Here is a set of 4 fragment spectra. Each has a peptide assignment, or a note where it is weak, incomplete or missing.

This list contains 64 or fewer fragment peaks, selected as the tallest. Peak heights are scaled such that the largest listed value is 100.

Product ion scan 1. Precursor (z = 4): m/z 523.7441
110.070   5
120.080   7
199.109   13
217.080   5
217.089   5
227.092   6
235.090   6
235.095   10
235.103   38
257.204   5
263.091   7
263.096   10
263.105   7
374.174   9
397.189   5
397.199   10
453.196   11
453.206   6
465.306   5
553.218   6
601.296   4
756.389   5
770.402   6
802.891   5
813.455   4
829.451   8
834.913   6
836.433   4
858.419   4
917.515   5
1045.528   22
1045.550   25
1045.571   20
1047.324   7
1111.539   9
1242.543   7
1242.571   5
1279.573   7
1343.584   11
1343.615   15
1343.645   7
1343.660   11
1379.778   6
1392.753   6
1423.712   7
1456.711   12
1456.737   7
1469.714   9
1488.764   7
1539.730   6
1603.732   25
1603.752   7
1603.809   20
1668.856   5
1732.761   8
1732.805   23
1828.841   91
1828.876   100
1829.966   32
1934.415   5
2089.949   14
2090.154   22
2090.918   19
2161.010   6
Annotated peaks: 120.080: imm(F); 217.080: y2-H2O+; 235.090: y2+; 235.103: a2+; 263.105: b2+; 858.419: y14-NH3++; 1111.539: y9+; 1242.571: y10+; 1343.615: y11+; 1456.711: y12+; 1603.752: y13+; 1732.805: y14+
Candidate: DFPEFLTMMARKM[Oxidation]KDTD [about even]; DFPEFLTMM[Oxidation]ARKMKDTD [less likely]; DFPEFLTM[Oxidation]MARKMKDTD [less likely]
The doubt is over which residue is modified.

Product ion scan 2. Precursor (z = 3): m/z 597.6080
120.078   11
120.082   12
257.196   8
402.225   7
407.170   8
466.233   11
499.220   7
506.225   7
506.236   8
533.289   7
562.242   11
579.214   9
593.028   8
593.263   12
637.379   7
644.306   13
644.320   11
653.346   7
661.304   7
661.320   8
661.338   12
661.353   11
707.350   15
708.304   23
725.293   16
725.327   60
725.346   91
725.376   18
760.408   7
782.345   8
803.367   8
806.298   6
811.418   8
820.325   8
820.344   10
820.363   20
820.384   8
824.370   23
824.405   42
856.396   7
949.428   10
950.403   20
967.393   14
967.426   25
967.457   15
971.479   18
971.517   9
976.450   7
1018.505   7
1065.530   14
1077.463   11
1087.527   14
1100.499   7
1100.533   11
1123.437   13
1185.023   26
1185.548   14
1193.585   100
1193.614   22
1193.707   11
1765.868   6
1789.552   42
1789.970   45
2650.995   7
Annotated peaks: 120.082: imm(F); 466.233: y4+; 506.225: internal VNYE; 506.236: internal FVQM; 562.242: b5+; 661.338: y6-CH4SO+; 708.304: y6-NH3+; 725.327: y6+; 760.408: y7-CH4SO+; 803.367: y13++; 820.344: b7+; 824.405: y7+; 949.428: b8-H2O+; 950.403: b8-NH3+; 967.426: b8+; 971.479: y8+; 1100.499: y9+
Candidate: GQVNYEEFVQMM[Oxidation]TAK [highly likely]

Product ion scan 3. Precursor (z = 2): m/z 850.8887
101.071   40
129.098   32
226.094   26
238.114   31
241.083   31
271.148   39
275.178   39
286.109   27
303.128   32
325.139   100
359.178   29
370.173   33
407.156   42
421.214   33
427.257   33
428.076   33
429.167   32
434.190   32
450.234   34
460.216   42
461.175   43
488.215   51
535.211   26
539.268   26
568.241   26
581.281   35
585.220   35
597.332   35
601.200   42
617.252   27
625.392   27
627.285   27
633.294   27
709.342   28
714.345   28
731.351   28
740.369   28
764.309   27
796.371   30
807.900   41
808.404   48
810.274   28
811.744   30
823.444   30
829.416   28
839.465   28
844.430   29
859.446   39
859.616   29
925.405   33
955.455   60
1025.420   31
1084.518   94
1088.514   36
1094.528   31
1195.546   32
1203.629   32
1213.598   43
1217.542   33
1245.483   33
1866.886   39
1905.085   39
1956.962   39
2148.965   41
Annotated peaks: 101.071: imm(Q); 325.139: b3+; 359.178: internal VQM; 407.156: internal NYE; 450.234: y4+; 460.216: a4+; 488.215: b4+; 581.281: y5+; 617.252: b5+; 709.342: y6+; 808.404: y7+; 955.455: y8+; 1084.518: y9+; 1195.546: y10-H2O+; 1213.598: y10+
Candidate: [Gln->pyro-Glu]-QVNYEEFVQMMTAK [almost certain]

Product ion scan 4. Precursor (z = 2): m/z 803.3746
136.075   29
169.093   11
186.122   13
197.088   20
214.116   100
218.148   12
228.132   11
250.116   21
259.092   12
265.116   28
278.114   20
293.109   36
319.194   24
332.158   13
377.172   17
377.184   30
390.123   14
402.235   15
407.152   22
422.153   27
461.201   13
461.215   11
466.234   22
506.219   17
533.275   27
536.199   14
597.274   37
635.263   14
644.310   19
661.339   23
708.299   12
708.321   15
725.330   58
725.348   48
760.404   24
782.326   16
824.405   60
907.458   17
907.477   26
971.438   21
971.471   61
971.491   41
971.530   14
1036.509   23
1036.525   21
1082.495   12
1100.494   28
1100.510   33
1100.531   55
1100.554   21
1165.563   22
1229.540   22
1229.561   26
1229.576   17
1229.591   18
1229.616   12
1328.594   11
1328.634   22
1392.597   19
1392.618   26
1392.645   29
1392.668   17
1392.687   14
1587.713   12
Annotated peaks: 136.075: imm(Y); 186.122: a2+; 197.088: b2-NH3+; 214.116: b2+; 218.148: y2+; 228.132: internal VQ; 250.116: internal NY-CO; 259.092: internal EE; 265.116: internal YE-CO; 278.114: internal NY; 293.109: internal YE; 319.194: y3+; 377.184: b3+; 402.235: y4-CH4SO+; 407.152: internal NYE; 422.153: internal YEE; 466.234: y4+; 506.219: b4+; 533.275: y5-CH4SO+; 536.199: internal NYEE; 597.274: y5+; 635.263: b5+; 661.339: y6-CH4SO+; 708.299: y6-NH3+; 725.330: y6+; 760.404: y7-CH4SO+; 782.326: b6+; 824.405: y7+; 907.477: y8-CH4SO+; 971.471: y8+; 1036.509: y9-CH4SO+; 1082.495: y9-H2O+; 1100.510: y9+; 1165.563: y10-CH4SO+; 1229.561: y10+; 1328.634: y11-CH4SO+; 1392.618: y11+
Candidate: VNYEEFVQMM[Oxidation]TAK [highly likely]

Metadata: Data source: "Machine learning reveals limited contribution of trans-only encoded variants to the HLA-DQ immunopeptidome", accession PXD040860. Taxonomy: Homo sapiens. Digestion: none; peptides measured without protease treatment. Instrument | TripleTOF 5600.